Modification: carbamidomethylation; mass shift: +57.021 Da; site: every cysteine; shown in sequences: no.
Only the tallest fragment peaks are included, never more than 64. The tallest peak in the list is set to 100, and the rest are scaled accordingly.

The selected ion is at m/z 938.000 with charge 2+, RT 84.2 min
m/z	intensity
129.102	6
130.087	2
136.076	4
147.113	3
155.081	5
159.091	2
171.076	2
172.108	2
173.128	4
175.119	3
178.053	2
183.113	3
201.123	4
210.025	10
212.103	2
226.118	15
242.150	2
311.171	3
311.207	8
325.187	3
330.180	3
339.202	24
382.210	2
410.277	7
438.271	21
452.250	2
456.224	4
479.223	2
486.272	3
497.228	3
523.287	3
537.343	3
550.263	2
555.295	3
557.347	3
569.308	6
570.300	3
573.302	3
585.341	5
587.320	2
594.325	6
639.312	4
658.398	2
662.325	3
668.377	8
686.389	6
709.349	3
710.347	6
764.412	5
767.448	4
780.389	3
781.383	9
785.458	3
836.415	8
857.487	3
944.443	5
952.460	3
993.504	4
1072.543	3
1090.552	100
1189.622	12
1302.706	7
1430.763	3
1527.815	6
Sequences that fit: {"VTFPGALVPGGVADAAAAYK": "high"}
PTMs: none | Elemental formula: C87H135N21O25 | Monoisotopic mass: 1873.9938 Da | Matched intensity: 71% | From protein: Elastin (ELN, P15502) | Taxon: Homo sapiens | Observed mass: 1873.985 Da
Explained peaks: {"y1": 147.113, "y4": 452.250, "y5": 523.287, "y6": 594.325, "y7": 709.349, "y8": 780.389, "y11": 993.504, "y12": 1090.552, "y13": 1189.622, "y14": 1302.706, "y16": 1430.763, "y17": 1527.815, "y17^2": 764.412, "b2": 201.123, "b6": 573.302, "b7": 686.389, "b8": 785.458, "y1-H2O": 129.102, "y1-NH3": 130.087, "y12-H2O": 1072.543, "b2-H2O": 183.113, "b3-H2O": 330.180, "b6-H2O": 555.295, "b7-H2O": 668.377, "b8-H2O": 767.448, "a2": 173.128, "internal PG": 155.081, "internal PGG": 212.103, "internal PGA": 226.118, "internal GAL": 242.150, "internal VPGG": 311.171, "internal PGAL": 339.202, "internal PGGVA": 382.210, "internal PGALV": 438.271, "imm Y": 136.076}

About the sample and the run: This one is from Homo sapiens. Sample conditions: material: lung tissue; clinical group: adjacent non-malignant lung tissue; method: nanoLC-MS/MS, Q Exactive Plus, data-dependent, label-free. How were the ions fragmented? By HCD.